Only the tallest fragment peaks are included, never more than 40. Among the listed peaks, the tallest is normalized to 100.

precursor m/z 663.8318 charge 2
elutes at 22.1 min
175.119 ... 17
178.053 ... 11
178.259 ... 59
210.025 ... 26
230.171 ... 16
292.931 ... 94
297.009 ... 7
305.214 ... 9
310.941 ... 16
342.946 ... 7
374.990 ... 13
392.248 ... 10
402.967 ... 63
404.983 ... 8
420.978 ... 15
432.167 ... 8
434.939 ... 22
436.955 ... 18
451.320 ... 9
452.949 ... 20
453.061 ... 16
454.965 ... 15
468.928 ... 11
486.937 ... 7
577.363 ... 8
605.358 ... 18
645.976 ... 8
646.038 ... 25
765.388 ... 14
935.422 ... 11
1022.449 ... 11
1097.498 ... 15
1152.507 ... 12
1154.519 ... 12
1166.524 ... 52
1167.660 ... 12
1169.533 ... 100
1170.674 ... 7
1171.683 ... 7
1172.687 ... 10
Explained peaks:
- 175.119: y1
- 305.214: cleaved tag
- 392.248: b1
- 432.167: y3-NH3
- 577.363: a4
- 605.358: b4
- 765.388: b5
- 935.422: y8
Sequence: [TMTpro]-SGGVC[Carbamidomethyl]LNC[Carbamidomethyl]R
Match probability: 90%
Alternatives: n/a
PTMs: a TMTpro tag on the N-terminus, carbamidomethylation on C5 and carbamidomethylation on C8
Monoisotopic mass: 1325.6505 Da
Precursor error: -1.1 ppm
Intensity explained: 12%
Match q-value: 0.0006
Neutral mass: 1325.649 Da
Order not fixed by the main ion series: G2-V4, L6-C8

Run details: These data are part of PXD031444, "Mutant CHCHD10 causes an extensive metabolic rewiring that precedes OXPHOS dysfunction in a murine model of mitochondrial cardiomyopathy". The sample was taken from Mus musculus. Sample conditions: material: heart. Cleaved with trypsin. For these measurements the instrument was Orbitrap Fusion Lumos and fragmentation was done by HCD.